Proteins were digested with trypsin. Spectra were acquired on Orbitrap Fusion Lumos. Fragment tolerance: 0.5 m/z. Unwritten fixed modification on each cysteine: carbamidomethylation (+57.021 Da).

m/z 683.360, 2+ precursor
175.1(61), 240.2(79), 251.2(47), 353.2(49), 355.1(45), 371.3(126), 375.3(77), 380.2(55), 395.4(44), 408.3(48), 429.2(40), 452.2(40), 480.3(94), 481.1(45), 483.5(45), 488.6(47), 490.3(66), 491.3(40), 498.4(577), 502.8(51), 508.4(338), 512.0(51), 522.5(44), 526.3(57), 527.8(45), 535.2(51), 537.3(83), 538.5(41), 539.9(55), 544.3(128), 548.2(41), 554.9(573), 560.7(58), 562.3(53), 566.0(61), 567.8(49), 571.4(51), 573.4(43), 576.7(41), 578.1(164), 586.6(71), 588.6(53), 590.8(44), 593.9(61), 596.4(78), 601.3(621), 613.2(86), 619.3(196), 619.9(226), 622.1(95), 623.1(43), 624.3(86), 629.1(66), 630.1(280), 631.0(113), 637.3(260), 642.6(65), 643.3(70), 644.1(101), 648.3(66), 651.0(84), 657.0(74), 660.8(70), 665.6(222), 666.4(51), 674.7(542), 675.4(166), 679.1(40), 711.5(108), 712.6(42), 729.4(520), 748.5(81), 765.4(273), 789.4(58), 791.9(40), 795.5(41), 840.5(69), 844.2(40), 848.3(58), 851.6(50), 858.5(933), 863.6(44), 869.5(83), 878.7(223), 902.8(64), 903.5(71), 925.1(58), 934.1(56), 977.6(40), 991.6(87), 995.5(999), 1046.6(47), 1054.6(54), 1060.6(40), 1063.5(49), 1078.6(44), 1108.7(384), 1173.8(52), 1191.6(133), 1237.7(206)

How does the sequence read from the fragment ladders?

Converting the precursor at m/z 683.360 (2+) to neutral mass gives 1364.705 Da.

From a start of water plus a proton (19.018), the y ions read from the C-terminal end:
y1 175.1: +156.1 = R
y3 375.3: +200.2 = a gap that may be A + E, or L/I + S, or T + V (this step gives no order)
y5 601.3: +226.0 = a gap that may be E + P, or L/I + L/I (this step gives no order)
y6 729.4: +128.1 = K/Q
y7 858.5: +129.1 = E
y8 995.5: +137.0 = H
y9 1108.7: +113.2 = L/I
y10 1237.7: +129.0 = E
MH+ - last y ion: 128.0 = K/Q

The b series goes from the N-terminus, and its starting value is a proton (1.007):
b? 371.3: +370.3 = a stretch that the mass alone does not identify
b? 508.4: +137.1 = H
b? 637.3: +128.9 = E
b? 765.4: +128.1 = K/Q
b? 991.6: +226.2 = a gap that may be E + P, or L/I + L/I (this step gives no order)
b? 1078.6: +87.0 = S
b? 1191.6: +113.0 = L/I
The gap from the last b ion to the whole peptide (MH+, less water) is 156.1, which corresponds to R

These singly charged ions give only part of the sequence: (K/Q)ELHE(K/Q)(226.2 Da)SLR. Read L as L or I.

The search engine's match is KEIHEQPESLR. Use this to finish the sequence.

Gap 226.2 -> PE (226.095)
Whole peptide: calculated 1364.705 Da, measured 1364.705.

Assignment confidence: confident
Fragment matches: 175.1 (y1) | 240.2 (b2-H2O) | 353.2 (b3-H2O) | 371.3 (b3) | 375.3 (y3) | 480.3 (a4) | 490.3 (b4-H2O) | 498.4 (y8 2+) | 508.4 (b4) | 554.9 (y9 2+) | 601.3 (y5) | 619.3 (y10 2+ or b5-H2O) | 637.3 (b5) | 674.7 (p-H2O 2+) | 711.5 (y6-H2O) | 712.6 (y6-H2O iso1) | 729.4 (y6) | 765.4 (b6) | 840.5 (y7-H2O) | 858.5 (y7) | 977.6 (y8-H2O) | 991.6 (b8) | 995.5 (y8) | 1060.6 (b9-H2O) | 1078.6 (b9) | 1108.7 (y9) | 1191.6 (b10) | 1237.7 (y10)